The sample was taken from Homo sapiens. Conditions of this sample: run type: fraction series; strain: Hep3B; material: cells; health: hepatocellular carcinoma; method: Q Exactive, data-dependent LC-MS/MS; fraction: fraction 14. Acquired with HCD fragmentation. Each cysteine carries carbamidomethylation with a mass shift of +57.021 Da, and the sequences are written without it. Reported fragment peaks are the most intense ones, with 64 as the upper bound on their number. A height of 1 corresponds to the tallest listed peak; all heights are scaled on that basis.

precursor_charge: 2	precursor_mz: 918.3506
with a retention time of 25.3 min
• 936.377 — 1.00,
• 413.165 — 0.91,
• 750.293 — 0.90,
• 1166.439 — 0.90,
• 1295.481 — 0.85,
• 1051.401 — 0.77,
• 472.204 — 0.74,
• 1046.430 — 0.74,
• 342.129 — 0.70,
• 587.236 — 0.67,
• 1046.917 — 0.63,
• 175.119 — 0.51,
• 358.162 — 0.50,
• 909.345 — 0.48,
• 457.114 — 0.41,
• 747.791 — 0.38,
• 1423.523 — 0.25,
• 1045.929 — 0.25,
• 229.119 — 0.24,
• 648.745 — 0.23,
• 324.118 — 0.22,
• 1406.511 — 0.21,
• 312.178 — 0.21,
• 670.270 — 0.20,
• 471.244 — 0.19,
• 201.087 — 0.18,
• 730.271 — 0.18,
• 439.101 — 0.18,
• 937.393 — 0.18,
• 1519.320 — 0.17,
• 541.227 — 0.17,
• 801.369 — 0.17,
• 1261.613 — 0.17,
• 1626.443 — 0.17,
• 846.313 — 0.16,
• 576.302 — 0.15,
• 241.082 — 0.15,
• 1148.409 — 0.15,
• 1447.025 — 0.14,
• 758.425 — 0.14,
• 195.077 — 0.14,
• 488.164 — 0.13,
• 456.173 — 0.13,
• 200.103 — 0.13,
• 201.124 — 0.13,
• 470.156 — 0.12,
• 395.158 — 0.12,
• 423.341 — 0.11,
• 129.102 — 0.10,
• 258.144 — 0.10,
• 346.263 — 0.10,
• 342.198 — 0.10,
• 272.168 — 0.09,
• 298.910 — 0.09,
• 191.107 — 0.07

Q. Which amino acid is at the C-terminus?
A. It is arginine (R).

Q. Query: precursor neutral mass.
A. Applying (m/z − 1.00728) × 2 yields 1834.687 Da.

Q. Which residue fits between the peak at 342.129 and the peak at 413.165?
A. The spacing comes out at 71.036. That corresponds to alanine (A), residue mass 71.037.

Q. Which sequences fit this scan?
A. (-17.03)-QTEAQEDDWYDCHR [0.99]

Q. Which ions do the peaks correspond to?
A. 175.12 -> y1 | 195.08 -> b2-H2O | 200.10 -> int. AQ | 201.09 -> int. EA | 312.18 -> y2 | 324.12 -> b3-H2O | 342.13 -> b3 | 395.16 -> b4-H2O | 413.17 -> b4 | 472.20 -> y3 | 488.16 -> int. QEDD | 541.23 -> b5 | 587.24 -> y4 | 670.27 -> b6 | 747.79 -> y11(2+) | 750.29 -> y5 | 909.35 -> prec-H2O(2+) | 936.38 -> y6 | 1051.40 -> y7 | 1148.41 -> y8-H2O | 1166.44 -> y8 | 1295.48 -> y9 | 1406.51 -> y10-NH3 | 1423.52 -> y10

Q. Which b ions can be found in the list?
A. b3, b4, b5 and b6.

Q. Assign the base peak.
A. m/z: 936.377 | Ion: y6 | Description: the last 6 residues (WYDCHR), charge 1+

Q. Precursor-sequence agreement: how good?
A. From the calculated m/z, 918.3499, an error of +0.7 ppm follows.